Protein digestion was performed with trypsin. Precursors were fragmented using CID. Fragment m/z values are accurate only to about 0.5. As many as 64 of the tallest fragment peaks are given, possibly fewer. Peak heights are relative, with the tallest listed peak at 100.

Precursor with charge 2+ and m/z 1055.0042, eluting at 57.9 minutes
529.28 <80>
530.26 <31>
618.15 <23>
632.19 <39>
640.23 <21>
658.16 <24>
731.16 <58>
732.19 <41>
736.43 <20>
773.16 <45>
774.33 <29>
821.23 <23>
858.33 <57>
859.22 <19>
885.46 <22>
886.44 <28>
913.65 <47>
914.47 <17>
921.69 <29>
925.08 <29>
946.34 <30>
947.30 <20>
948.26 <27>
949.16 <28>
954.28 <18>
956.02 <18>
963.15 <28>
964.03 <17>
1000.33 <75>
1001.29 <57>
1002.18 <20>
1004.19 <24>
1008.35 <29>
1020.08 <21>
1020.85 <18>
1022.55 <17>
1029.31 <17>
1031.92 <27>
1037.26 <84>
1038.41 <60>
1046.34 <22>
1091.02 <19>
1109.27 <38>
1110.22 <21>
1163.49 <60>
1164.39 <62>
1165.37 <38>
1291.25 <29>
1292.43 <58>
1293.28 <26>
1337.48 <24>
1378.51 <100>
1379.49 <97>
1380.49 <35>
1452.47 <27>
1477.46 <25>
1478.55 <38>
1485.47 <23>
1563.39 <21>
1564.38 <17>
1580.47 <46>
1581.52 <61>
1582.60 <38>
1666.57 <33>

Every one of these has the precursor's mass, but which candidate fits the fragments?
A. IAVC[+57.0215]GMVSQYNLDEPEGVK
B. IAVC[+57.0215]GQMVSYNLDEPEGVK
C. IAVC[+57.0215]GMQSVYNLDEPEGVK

Answer: A, IAVC[+57.0215]GMVSQYNLDEPEGVK. The number of matched b and y ions is 16 for A, 12 for B and 13 for C.

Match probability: 0.99
Marked peaks: 529.28 -> y5; 658.16 -> y6; 773.16 -> y7; 886.44 -> y8; 1000.33 -> y9; 1163.49 -> y10; 1291.25 -> y11; 1378.51 -> y12; 1477.46 -> y13; 913.65 -> y16^2+; 632.19 -> b6; 731.16 -> b7; 946.34 -> b9; 1109.27 -> b10; 1580.47 -> b14; 640.23 -> y6-H2O; 1563.39 -> b14-NH3; 530.26 -> y5 iso1; 774.33 -> y7 iso1; 947.30 -> b9 iso1; 1001.29 -> y9 iso1; 1110.22 -> b10 iso1; 1379.49 -> y12 iso1; 1564.38 -> b14-NH3 iso1